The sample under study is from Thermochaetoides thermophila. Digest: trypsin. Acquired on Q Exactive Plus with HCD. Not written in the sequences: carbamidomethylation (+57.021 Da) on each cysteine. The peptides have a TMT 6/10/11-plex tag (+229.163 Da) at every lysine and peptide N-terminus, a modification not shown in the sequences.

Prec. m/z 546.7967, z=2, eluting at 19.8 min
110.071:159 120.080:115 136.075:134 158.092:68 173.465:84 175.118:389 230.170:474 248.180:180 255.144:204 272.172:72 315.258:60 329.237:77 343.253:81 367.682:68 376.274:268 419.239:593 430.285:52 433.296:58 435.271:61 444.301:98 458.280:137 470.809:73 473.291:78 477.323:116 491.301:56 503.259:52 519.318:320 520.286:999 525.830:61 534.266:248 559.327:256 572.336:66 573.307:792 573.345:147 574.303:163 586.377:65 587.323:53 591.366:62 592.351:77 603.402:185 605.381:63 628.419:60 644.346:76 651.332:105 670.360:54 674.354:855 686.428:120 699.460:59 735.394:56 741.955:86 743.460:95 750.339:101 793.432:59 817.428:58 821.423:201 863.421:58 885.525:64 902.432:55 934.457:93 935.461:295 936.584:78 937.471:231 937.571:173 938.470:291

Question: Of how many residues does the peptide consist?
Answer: A total of 7 residues.

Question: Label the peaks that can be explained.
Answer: y1 175.118; y2 272.172; y3 419.239; y4 534.266; y6 750.339; b1 343.253; b2 444.301; b3 559.327; b4 674.354; b5 821.423; y1-NH3 158.092; y2-NH3 255.144; a1 315.258; a5 793.432; immonium F 120.080; whole tag 230.170

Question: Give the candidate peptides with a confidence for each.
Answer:
1) ITDDFPR (prob. 99%)

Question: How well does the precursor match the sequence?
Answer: Taking 546.7980 as the calculated m/z, the error equals -2.3 ppm.

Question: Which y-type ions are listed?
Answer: y1, y2, y3, y4 and y6.

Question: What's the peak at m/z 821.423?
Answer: The ion b5 accounts for m/z 821.423: the first 5 residues (ITDDF), charge 1+.

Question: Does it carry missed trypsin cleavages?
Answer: No missed sites.